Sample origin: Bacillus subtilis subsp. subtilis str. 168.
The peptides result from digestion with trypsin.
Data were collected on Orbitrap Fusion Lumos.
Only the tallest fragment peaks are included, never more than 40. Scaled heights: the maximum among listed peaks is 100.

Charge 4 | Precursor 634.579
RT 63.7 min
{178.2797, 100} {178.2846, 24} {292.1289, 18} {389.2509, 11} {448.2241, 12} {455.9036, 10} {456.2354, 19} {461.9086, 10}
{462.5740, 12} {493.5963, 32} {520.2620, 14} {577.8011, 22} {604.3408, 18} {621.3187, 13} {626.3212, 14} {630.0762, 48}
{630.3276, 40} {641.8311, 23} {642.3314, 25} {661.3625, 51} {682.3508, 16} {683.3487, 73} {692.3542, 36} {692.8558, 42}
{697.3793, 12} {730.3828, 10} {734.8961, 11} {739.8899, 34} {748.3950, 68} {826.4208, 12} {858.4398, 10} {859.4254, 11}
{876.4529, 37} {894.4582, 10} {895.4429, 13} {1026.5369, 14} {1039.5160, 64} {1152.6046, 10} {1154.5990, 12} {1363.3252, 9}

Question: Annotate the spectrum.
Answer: YQ internal at 292.13, y3 at 389.25, b8-H2O++ at 448.22, b12+++ at 461.91, y9++ at 520.26, b10++ at 577.80, y5 at 604.34, p-H2O++++ at 630.08, p-NH3++++ at 630.33, b11++ at 641.83, b11++ 13C at 642.33, y6 at 661.36, y12-H2O++ at 682.35, b12-H2O++ at 683.35, b12++ at 692.35, b12++ 13C at 692.86, b6 at 697.38, y7-H2O at 730.38, b13-H2O++ at 739.89, y7 at 748.40, b7 at 826.42, y8-H2O at 858.44, y8-NH3 at 859.43, y8 at 876.45, b15++ at 894.46, b8-H2O at 895.44, b9 at 1026.54, y9 at 1039.52, y10 at 1152.60, b10 at 1154.60

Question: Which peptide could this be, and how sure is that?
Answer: (-17.03)-QVHHLVESLQQTIYQSGSQTLR
Match confidence: very strong
Also possible: none close